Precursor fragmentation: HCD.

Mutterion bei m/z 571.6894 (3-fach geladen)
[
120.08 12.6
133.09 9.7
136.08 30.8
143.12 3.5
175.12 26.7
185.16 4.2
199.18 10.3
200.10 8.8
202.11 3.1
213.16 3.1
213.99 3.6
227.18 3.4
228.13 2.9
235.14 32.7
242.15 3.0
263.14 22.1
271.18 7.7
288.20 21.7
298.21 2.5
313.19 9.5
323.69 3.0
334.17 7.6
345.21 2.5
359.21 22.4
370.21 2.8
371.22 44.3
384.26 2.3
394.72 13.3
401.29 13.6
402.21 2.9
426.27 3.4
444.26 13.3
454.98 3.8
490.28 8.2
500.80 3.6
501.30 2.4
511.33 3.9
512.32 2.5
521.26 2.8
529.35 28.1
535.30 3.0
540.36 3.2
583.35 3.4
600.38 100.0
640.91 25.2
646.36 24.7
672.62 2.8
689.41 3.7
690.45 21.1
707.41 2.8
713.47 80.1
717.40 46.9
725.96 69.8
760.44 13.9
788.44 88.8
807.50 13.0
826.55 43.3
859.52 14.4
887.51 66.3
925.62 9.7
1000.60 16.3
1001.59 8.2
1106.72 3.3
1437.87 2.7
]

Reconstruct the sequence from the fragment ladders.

The precursor at m/z 571.6894 with charge 3+ has a neutral mass of 1712.046 Da.

Stepping through the y ions from the C-terminus, beginning from water plus a proton (19.018):
y1 175.12: +156.10 = R
y2 288.20: +113.08 = L/I
y3 401.29: +113.09 = L/I
y4 529.35: +128.06 = Q
y5 600.38: +71.03 = A
y6 713.47: +113.09 = L/I
y7 826.55: +113.08 = L/I
y8 925.62: +99.07 = V
Delta mass, final y ion to intact peptide (MH+): 787.43 = a gap, not read here

b series, reading in from the N-terminus, initial value a proton (1.007):
b 490.28: +489.27 = a gap, not read here
b 646.36: +156.08 = perhaps G + V (order unknown)
b 717.40: +71.04 = A
b 788.44: +71.04 = A
b 887.51: +99.07 = V
b 1000.60: +113.09 = L/I

Result: [gap 489.27][gap 156.08]AAVLLAQLLR, incomplete where a mass is shown. L is written for L/I.

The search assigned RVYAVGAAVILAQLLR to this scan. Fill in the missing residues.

- RVYA: calculated 489.270, observed 489.27
- VG: calculated 156.090, observed 156.08
Calculated mass 1712.046 Da; observed 1712.046 Da.

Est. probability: 99%
Assignments: b2-NH3(2+) at 120.08; imm. Y at 136.08; y1 at 175.12; int(VI-CO) at 185.16; int(IL-CO) at 199.18; int(AQ) at 200.10; int(VI) at 213.16; int(IL) at 227.18; int(AVG) at 228.13; int(VY-CO) at 235.14; int(QL) at 242.15; int(VY) at 263.14; y2-NH3 at 271.18; y2 at 288.20; int(LAQ) at 313.19; b6(2+) at 323.69; int(VYA) at 334.17; b7(2+) at 359.21; y3-NH3 at 384.26; b8(2+) at 394.72; y3 at 401.29; b3-NH3 at 402.21; int(ILAQ) at 426.27; b9(2+) at 444.26; b4 at 490.28; b10(2+) at 500.80; y4-H2O at 511.33; y4-NH3 at 512.32; y4 at 529.35; y5-NH3 at 583.35; y5 at 600.38; b6 at 646.36; a7 at 689.41; y6 at 713.47; b7 at 717.40; a8 at 760.44; b8 at 788.44; y7 at 826.55; a9 at 859.52; b9 at 887.51; y8 at 925.62; b10 at 1000.60